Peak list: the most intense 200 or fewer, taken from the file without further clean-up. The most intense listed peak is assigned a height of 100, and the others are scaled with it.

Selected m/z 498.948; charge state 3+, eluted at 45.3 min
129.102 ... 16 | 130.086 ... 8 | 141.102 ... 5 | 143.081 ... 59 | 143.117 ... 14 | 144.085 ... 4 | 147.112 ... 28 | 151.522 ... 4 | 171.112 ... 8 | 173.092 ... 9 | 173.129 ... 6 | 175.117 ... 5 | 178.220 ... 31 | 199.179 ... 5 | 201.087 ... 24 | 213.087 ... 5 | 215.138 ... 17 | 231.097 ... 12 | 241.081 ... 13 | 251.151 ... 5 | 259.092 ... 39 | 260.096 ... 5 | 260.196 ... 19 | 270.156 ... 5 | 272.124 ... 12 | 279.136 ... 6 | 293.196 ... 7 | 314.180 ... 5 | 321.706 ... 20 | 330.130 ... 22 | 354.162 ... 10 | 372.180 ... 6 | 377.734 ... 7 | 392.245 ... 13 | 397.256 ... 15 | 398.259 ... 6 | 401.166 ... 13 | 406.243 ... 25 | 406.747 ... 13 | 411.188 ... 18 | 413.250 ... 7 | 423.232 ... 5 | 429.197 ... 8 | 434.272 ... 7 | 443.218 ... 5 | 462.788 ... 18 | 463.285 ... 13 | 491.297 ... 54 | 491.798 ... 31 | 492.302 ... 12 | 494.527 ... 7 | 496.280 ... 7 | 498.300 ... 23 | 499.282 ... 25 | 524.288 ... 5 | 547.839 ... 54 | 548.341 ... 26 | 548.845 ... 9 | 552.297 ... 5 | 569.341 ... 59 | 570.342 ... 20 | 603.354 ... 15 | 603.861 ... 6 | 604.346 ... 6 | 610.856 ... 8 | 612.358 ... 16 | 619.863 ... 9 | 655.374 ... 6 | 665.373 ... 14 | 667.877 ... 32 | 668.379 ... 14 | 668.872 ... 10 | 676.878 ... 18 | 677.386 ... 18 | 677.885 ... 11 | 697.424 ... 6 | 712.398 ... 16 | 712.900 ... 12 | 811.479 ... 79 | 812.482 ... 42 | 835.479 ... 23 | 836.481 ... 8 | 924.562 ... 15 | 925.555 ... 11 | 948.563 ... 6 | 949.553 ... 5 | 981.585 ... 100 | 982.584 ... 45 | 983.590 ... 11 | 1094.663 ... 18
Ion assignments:
981.59 → y8
811.48 → y6
143.08 → b2
569.34 → y5
491.30 → y8(2+)
547.84 → y9(2+)
982.58 → y8 isotope
812.48 → y6 isotope
259.09 → int. EE
667.88 → y11-18(2+)
491.80 → y8(2+) isotope
147.11 → y1
548.34 → y9(2+) isotope
406.24 → y6(2+)
201.09 → int. AE
330.13 → int. AEE
570.34 → y5 isotope
260.20 → y2
676.88 → y11(2+)
462.79 → y7(2+)
1094.66 → y9
677.39 → y11(2+) isotope
129.10 → y1-18
712.40 → y12(2+)
612.36 → y10(2+)
397.26 → y3
924.56 → y7
603.35 → y10-18(2+)
143.12 → int. IG-28
668.38 → y11-18(2+) isotope
463.29 → y7(2+) isotope
241.08 → int. EE-18
406.75 → y6(2+) isotope
401.17 → b4
712.90 → y12(2+) isotope
231.10 → int. EE-28
492.30 → y8(2+) 2nd isotope
272.12 → b3
677.89 → y11(2+) 2nd isotope
983.59 → y8 2nd isotope
548.85 → y9(2+) 2nd isotope
173.09 → int. AT
429.20 → int. EEIG
130.09 → y1-17
171.11 → int. IG
413.25 → int. GIK(+114.04)
603.86 → y10-18(2+) isotope
398.26 → y3 isotope
423.23 → int. ATHI
314.18 → int. K(+114.04)A
251.15 → int. HI
260.10 → int. EE isotope
144.09 → b2 isotope
Possible peptides:
* AAEEIGIK(+114.04)ATHIK [99%]
PTMs: a diglycine remnant of ubiquitin on K8
Theoretical neutral mass: 1493.8202 Da
Share of listed intensity explained: 76%
Species: Homo sapiens
Measured neutral mass: 1493.822 Da
Order not shown by the fragments: A9-T10

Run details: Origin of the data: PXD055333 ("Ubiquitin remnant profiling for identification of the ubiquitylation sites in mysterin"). Taxon: Homo sapiens. Experimental condition: strain: HEK293T; material: cells; genotype: mysterin RING finger mutant (H4014N) overexpression; extract: K-ε-GG ubiquitin remnant peptide enrichment. Proteolytic enzyme: trypsin. Acquisition details: instrument Orbitrap Fusion Lumos, fragmentation HCD.